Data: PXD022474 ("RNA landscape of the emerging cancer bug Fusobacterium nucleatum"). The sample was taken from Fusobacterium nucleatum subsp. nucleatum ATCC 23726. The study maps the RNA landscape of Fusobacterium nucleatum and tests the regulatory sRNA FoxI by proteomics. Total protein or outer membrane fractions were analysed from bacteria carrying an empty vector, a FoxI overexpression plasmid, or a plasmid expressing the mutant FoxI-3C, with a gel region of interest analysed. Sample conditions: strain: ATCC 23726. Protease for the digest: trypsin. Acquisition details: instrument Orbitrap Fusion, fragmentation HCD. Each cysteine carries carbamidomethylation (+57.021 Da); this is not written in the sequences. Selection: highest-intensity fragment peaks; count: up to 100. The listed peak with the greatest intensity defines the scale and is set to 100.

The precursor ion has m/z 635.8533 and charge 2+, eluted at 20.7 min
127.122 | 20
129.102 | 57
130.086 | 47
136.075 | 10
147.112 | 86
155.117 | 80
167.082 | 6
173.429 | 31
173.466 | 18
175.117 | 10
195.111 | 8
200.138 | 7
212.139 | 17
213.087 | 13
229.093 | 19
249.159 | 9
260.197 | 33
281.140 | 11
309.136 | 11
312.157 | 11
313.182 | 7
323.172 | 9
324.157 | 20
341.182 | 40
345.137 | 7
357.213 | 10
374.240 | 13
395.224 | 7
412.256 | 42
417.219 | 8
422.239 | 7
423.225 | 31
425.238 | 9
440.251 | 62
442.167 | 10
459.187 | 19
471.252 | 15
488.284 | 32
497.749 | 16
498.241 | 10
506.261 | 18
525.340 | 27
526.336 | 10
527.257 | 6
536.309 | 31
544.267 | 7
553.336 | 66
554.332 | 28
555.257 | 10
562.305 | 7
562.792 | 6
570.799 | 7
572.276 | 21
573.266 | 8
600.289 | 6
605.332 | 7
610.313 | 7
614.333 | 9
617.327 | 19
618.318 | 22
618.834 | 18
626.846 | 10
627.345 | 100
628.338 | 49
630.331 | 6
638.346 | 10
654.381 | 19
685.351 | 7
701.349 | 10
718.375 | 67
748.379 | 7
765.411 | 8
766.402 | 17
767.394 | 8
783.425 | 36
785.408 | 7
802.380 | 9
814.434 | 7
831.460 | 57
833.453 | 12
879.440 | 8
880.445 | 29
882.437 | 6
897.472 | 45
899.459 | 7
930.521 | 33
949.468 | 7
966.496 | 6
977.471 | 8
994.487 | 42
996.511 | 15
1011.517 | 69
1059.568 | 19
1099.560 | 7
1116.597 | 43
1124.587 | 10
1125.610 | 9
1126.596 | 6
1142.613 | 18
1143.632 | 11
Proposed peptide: (+26)-KGEVITENNIK (fairly high)
PTMs: an acetaldehyde adduct on the N-terminus; Calculated monoisotopic mass: 1269.6929 Da; Precursor error: -0.6 ppm; Matched intensity: 72%; Cleavages seen: 10 of 10; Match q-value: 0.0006; Protein: Pseudaminic acid synthase (pseI, D5RFF8); Protein positions: 456-466; Protein's organism: Fusobacterium nucleatum; Measured neutral mass: 1269.692 Da; Order taken from the database: none
Peak assignments:
- 147.112: y1
- 260.197: y2
- 374.240: y3
- 488.284: y4
- 617.327: y5
- 718.375: y6
- 831.460: y7
- 930.521: y8
- 1059.568: y9
- 1116.597: y10
- 155.117: b1
- 212.139: b2
- 341.182: b3
- 440.251: b4
- 553.336: b5
- 654.381: b6
- 783.425: b7
- 897.472: b8
- 1011.517: b9
- 506.261: b9^2
- 1124.587: b10
- 129.102: y1-H2O
- 130.086: y1-NH3
- 357.213: y3-NH3
- 471.252: y4-NH3
- 701.349: y6-NH3
- 814.434: y7-NH3
- 1099.560: y10-NH3
- 195.111: b2-NH3
- 323.172: b3-H2O
- 324.157: b3-NH3
- 422.239: b4-H2O
- 423.225: b4-NH3
- 536.309: b5-NH3
- 765.411: b7-H2O
- 766.402: b7-NH3
- 880.445: b8-NH3
- 994.487: b9-NH3
- 497.749: b9-NH3^2
- 127.122: a1
- 313.182: a3
- 412.256: a4
- 525.340: a5
- 626.846: precursor-H2O^2
- 627.345: precursor-NH3^2
- 229.093: int. NN
- 459.187: int. TENN